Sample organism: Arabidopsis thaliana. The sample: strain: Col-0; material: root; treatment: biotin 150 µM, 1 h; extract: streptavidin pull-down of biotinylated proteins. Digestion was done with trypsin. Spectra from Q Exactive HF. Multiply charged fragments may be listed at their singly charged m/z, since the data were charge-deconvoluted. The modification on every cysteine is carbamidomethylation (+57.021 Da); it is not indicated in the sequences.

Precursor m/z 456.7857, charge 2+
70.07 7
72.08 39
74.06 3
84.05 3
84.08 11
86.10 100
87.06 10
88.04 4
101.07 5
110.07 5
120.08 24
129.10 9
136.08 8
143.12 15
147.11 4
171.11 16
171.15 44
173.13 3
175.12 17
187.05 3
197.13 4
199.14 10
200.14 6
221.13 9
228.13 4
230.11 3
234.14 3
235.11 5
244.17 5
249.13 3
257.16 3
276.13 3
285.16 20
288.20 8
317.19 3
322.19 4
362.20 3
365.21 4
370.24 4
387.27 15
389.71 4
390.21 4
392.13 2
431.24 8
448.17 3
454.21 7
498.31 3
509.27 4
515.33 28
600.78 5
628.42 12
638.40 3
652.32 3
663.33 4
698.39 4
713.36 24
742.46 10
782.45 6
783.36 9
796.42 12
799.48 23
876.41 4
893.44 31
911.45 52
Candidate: LGNLQIVR
Confidence in the match: near certain, 99%
Alternatives: -
Formula: C40H73N13O11; Theoretical neutral mass: 911.5553 Da; Precursor mass error: +1.7 ppm; Share of listed intensity explained: 48%; Cleavages seen: 6 of 7; Species: Arabidopsis thaliana; Stretches of unproven order: I6-V7
Annotation:
- y1, 175.12
- y3, 387.27
- y4, 515.33
- y5, 628.42
- y6, 742.46
- y7, 799.48
- b2, 171.11
- b3, 285.16
- y3-NH3, 370.24
- y4-NH3, 498.31
- y7-NH3, 782.45
- b5-NH3, 509.27
- a2, 143.12
- a3, 257.16
- int. NL-CO, 200.14
- int. NL, 228.13
- immonium V, 72.08
- immonium Q-NH3, 84.05
- immonium L/I, 86.10
- immonium N, 87.06
- immonium Q, 101.07